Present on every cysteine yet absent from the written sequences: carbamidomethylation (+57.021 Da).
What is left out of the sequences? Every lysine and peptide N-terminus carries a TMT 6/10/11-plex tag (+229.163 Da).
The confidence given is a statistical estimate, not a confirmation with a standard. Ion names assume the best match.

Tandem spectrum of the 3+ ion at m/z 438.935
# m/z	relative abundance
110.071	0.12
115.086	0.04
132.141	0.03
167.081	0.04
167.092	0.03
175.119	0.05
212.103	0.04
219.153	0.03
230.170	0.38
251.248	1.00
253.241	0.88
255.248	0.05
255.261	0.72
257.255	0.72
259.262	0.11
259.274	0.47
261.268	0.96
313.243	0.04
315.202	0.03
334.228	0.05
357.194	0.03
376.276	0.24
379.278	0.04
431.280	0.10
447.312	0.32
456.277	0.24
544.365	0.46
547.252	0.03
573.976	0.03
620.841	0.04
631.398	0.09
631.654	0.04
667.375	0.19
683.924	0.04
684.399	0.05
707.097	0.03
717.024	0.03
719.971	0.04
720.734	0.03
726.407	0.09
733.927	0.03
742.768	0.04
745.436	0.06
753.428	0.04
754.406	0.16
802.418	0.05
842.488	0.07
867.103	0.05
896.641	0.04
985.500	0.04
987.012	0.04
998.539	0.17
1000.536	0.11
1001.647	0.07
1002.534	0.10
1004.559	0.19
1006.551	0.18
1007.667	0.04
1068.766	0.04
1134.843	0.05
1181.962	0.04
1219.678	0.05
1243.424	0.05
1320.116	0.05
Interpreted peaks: 376.276 = y_1, 447.312 = y_2, 544.365 = y_3, 631.398 = y_4, 745.436 = y_5, 842.488 = y_6, 684.399 = b_4, 456.277 = b_2-NH3, 667.375 = b_4-NH3, 754.406 = b_5-NH3, 230.170 = whole tag
Match: SRPNSPAK, probability 0.99
Mods: only the fixed ones
Molecular formula: C51[13C]8H101N15[15N]2O16
Theoretical neutral mass: 1313.7821 Da
Cleavages seen: 6 of 7
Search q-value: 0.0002
Precursor neutral mass: 1313.783 Da
Residues whose order the peaks leave open: S1-R2

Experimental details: The sample is from Mytilus galloprovincialis. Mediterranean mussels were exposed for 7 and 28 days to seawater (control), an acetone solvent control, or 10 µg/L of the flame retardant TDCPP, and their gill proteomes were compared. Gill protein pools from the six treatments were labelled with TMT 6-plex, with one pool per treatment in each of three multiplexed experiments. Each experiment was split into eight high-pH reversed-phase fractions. The sample: run type: fraction series; material: gills; mixed conditions: control, solvent control (acetone) and TDCPP 10 µg/L at 7 and 28 days; extract: high pH reversed-phase peptide fraction; fraction: fraction 7. The peptides result from digestion with trypsin. Source instrument: LTQ Orbitrap Elite.